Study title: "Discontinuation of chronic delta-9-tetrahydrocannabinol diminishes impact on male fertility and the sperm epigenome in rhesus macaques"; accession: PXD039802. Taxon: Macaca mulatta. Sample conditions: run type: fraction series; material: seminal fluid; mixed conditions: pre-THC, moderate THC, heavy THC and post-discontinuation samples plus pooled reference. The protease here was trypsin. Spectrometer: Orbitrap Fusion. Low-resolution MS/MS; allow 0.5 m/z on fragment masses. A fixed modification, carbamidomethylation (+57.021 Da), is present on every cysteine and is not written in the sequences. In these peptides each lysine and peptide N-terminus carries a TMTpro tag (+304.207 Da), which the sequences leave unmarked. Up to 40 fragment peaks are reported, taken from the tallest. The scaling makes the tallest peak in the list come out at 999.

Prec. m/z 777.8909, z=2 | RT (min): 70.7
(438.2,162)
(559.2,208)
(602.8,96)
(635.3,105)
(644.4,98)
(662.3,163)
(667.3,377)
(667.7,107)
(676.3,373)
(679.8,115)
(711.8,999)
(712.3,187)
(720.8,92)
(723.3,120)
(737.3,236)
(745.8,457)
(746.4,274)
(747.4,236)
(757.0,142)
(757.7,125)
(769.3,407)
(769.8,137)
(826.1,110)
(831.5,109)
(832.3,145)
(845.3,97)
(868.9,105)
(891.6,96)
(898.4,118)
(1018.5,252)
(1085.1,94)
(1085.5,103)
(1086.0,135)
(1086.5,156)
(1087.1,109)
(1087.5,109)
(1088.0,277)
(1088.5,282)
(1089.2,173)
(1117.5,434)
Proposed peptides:
1) HYGIGWVSM(ox)AN (firm, 99%)
Mods: oxidation on M9
Formula: C64[13C]7H104N16[15N]2O19S
Monoisotopic mass: 1553.7621 Da
Explained intensity: 33%
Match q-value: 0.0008
Observed mass: 1553.767 Da
Peptide ends: one end was not made by the enzyme
Order not shown by the fragments: H1-G3, I4-G5, S8-M9
Identified fragments:
(438.2,162) y4
(559.2,208) n/a
(602.8,96) n/a
(635.3,105) n/a
(644.4,98) n/a
(662.3,163) b3
(667.3,377) n/a
(667.7,107) n/a
(676.3,373) b9 2+
(679.8,115) n/a
(711.8,999) b10 2+
(712.3,187) n/a
(720.8,92) n/a
(723.3,120) y6
(737.3,236) n/a
(745.8,457) n/a
(746.4,274) n/a
(747.4,236) n/a
(757.0,142) n/a
(757.7,125) n/a
(769.3,407) n/a
(769.8,137) n/a
(826.1,110) n/a
(831.5,109) n/a
(832.3,145) b5
(845.3,97) n/a
(868.9,105) n/a
(891.6,96) n/a
(898.4,118) n/a
(1018.5,252) b6
(1085.1,94) n/a
(1085.5,103) n/a
(1086.0,135) n/a
(1086.5,156) n/a
(1087.1,109) n/a
(1087.5,109) n/a
(1088.0,277) n/a
(1088.5,282) n/a
(1089.2,173) n/a
(1117.5,434) b7